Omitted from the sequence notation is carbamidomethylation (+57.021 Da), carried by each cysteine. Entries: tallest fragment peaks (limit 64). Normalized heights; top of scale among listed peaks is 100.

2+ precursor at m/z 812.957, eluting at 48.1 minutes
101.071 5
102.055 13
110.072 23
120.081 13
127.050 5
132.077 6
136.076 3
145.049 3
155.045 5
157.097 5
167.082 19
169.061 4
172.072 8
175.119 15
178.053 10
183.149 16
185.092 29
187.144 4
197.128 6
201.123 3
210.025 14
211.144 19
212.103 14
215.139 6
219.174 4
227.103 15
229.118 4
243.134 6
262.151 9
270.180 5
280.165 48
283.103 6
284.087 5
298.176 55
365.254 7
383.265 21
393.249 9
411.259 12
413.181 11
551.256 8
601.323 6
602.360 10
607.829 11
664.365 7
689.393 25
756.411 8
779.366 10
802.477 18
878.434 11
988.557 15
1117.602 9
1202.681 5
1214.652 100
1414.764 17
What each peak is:
y1	175.119
y6	602.360
y7	689.393
y8	802.477
y9	988.557
y10	1117.602
y11	1214.652
y11++	607.829
y12++	664.365
y13	1414.764
y14++	756.411
b2	211.144
b3	298.176
b4	411.259
b3-H2O	280.165
b4-H2O	393.249
a2	183.149
a3	270.180
a4	383.265
int PS-CO	157.097
int PS-H2O	167.082
int PS	185.092
int SL	201.123
int PE	227.103
int PEW	413.181
E immonium	102.055
ID: IPSLPEWLSGSIVAR 99%
Mods: none
Molecular formula: C75H121N19O21
Calculated monoisotopic mass: 1623.8984 Da
Intensity explained: 71%
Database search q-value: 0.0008
Order taken from the database: G10-A14

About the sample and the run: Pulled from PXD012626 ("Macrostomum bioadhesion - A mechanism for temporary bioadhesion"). Sample organism: Macrostomum lignano. The sample: strain: DV1; material: adhesive footprints. Proteolysis: trypsin. Instrument: Q Exactive (fragmentation by HCD).